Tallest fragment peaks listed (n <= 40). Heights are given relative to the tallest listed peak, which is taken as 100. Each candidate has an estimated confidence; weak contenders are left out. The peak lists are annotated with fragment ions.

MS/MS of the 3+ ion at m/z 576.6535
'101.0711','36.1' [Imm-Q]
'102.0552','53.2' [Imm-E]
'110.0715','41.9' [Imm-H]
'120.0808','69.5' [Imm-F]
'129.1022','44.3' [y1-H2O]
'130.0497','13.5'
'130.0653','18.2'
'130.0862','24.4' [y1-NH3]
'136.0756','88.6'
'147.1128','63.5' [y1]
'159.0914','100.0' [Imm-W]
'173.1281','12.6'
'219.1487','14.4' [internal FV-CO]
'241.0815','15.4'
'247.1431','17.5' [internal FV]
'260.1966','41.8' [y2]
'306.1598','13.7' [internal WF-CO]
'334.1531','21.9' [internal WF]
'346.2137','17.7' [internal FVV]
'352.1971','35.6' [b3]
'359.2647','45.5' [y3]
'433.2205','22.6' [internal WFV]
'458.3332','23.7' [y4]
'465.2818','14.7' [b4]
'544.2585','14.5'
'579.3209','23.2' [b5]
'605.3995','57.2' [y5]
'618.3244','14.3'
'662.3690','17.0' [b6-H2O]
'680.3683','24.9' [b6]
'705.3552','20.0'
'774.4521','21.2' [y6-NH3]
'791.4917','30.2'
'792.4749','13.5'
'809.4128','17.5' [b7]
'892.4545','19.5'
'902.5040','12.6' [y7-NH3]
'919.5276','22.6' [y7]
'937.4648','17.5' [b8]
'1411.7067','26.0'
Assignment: LTHLNTEQWFVVLK
Confidence: secure
Modified residues: none
Mass error: -1.1 ppm
Backbone bonds with an ion: 11 of 13
Protein: Calcium-transporting ATPase (atp2a1l, A0A2R8RK22)
Position in protein: 956-969

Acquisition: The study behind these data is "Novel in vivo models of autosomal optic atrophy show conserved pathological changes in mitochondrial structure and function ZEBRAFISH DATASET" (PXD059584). The biological source of the sample is Danio rerio. The proteins underwent trypsin digestion. The instrument was Q Exactive. The peak lists were processed by MaxQuant, which moves fragments of known charge to their 1+ m/z.